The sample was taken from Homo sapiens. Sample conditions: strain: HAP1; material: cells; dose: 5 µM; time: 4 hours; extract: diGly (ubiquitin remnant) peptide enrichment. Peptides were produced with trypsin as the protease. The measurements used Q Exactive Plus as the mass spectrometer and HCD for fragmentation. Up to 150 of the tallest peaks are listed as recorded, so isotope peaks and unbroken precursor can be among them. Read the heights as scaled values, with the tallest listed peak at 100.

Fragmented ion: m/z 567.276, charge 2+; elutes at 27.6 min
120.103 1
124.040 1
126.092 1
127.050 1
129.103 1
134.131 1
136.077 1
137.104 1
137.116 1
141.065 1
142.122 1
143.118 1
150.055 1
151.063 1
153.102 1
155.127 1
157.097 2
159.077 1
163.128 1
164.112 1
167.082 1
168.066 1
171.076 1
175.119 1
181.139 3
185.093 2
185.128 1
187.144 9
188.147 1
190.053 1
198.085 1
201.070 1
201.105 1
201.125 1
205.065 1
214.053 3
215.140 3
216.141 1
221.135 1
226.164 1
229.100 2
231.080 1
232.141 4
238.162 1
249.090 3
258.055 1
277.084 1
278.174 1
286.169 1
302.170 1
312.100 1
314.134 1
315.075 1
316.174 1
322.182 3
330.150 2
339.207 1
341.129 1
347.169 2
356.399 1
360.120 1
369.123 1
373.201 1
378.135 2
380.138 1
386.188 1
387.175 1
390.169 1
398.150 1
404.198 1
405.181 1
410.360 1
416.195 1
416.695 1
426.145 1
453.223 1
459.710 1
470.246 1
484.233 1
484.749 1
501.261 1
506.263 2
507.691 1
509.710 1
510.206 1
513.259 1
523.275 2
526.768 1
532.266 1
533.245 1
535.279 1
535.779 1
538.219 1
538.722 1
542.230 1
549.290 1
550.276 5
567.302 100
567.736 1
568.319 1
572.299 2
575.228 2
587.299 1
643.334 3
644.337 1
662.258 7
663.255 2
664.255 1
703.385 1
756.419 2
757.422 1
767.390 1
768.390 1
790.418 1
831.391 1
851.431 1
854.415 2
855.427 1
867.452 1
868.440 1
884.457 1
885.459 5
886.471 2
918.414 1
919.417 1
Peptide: TM[Oxidation]ELAAQSMK[Label:13C(6)15N(2)]
Estimated probability: 0.99
Modifications: oxidation on M2 and a heavy SILAC label on K10; Theoretical neutral mass: 1132.5348 Da; Matched intensity: 14%; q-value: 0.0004; Source protein: Charged multivesicular body protein 4a (CHMP4A, Q9BY43); Protein positions: 105-114; Organism: Homo sapiens; Neutral mass: 1132.537 Da
Fragment assignments: 137.116 [y1-H2O], 155.127 [y1], 185.093 [b2-CH4SO], 231.080 [b2-H2O], 249.090 [b2], 286.169 [y2], 314.134 [b3-CH4SO], 360.120 [b3-H2O], 373.201 [y3], 378.135 [b3], 390.169 [int. M[Oxidation]EL], 484.233 [y4-NH3], 501.261 [y4], 535.279 [p-CH4SO++], 535.779 [p-CH4SO++ iso1], 572.299 [y5], 643.334 [y6], 644.337 [y6 iso1], 756.419 [y7], 757.422 [y7 iso1], 867.452 [y8-H2O], 868.440 [y8-NH3], 885.459 [y8], 886.471 [y8 iso1]